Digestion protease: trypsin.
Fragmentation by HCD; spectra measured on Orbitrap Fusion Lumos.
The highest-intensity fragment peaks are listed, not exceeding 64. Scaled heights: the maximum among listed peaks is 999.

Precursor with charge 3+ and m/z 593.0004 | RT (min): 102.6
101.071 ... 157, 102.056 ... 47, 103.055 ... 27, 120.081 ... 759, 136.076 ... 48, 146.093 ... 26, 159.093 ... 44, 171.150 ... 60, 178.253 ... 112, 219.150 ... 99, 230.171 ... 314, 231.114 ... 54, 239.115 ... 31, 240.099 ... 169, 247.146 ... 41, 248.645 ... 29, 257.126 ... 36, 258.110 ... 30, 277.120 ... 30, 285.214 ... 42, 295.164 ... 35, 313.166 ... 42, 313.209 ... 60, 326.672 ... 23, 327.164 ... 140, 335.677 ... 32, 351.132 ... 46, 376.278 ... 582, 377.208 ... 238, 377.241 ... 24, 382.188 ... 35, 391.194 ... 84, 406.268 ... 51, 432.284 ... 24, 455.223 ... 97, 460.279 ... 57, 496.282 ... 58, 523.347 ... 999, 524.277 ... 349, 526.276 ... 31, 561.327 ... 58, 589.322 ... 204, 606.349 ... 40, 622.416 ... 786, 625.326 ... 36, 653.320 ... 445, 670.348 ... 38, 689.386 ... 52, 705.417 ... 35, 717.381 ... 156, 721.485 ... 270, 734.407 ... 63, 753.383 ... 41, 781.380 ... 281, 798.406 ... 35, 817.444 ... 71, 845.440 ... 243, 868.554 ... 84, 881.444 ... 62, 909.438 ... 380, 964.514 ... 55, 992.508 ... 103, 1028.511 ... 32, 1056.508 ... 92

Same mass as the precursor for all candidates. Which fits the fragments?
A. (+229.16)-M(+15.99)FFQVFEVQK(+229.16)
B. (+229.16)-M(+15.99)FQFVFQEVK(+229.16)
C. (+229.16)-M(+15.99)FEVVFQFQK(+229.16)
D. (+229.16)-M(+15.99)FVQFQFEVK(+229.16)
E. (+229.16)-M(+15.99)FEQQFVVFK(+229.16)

Option: E; peptide: (+229.16)-M(+15.99)FEQQFVVFK(+229.16). The b and y ion matches total 3 for A, 3 for B, 4 for C, 3 for D and 11 for E.

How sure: 99%
Peaks accounted for:
y1: 376.278
y2: 523.347
y3: 622.416
y4: 721.485
y5: 868.554
b1: 377.208
b2: 524.277
b3: 653.320
b4: 781.380
b5: 909.438
b6: 1056.508
b2-CH4SO: 460.279
b3-CH4SO: 589.322
b4-CH4SO: 717.381
b5-CH4SO: 845.440
b6-CH4SO: 992.508
a2: 496.282
a3: 625.326
a4: 753.383
a5: 881.444
a6: 1028.511
int(FV-CO): 219.150
int(EQ-H2O): 240.099
int(FV): 247.146
int(QQ): 257.126
int(EQ): 258.110
int(FE): 277.120
immonium Q: 101.071
immonium E: 102.056
immonium F: 120.081
intact tag: 230.171